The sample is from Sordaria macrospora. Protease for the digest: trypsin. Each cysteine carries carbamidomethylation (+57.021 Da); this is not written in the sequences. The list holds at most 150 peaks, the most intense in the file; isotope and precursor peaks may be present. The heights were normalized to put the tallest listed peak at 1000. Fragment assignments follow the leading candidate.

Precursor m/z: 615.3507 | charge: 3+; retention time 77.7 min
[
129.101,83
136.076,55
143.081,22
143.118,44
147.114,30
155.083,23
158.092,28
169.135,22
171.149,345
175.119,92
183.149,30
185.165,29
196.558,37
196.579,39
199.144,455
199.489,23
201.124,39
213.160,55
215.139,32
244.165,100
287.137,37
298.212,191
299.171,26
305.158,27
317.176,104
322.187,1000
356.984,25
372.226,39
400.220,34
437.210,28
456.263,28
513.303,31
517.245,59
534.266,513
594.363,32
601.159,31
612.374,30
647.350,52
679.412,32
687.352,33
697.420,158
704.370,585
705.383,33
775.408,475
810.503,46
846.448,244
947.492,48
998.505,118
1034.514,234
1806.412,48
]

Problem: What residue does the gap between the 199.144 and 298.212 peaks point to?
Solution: The spacing of 99.068 matches valine (V), whose residue mass is 99.068.

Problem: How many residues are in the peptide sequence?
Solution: Number of residues: 19.

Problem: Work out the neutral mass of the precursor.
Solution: M = (m/z − 1.00728) × 3 = 1843.030 Da.

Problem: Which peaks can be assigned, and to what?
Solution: 143.081: AA internal; 158.092: y1-NH3; 171.149: a2; 175.119: y1; 185.165: VL-CO internal; 199.144: b2; 201.124: IS internal; 213.160: VL internal; 215.139: LT internal; 287.137: TGAG internal; 298.212: b3; 299.171: GAGI internal; 305.158: y2-NH3; 322.187: y2; 437.210: y3; 517.245: y4-NH3; 534.266: y4; 647.350: y5; 679.412: b8-H2O; 697.420: b8; 704.370: y6; 775.408: y7; 810.503: b9; 846.448: y8; 947.492: y9

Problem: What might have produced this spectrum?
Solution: VVVLTGAGISTAAGIPDFR
Confidence: very high, 99%

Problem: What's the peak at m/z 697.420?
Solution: Ion b8 is the peak at m/z 697.420: the first 8 residues (VVVLTGAG), charge 1+.

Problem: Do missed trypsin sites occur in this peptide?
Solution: No missed cleavages.

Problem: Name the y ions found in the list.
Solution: y1, y2, y3, y4, y5, y6, y7, y8 and y9.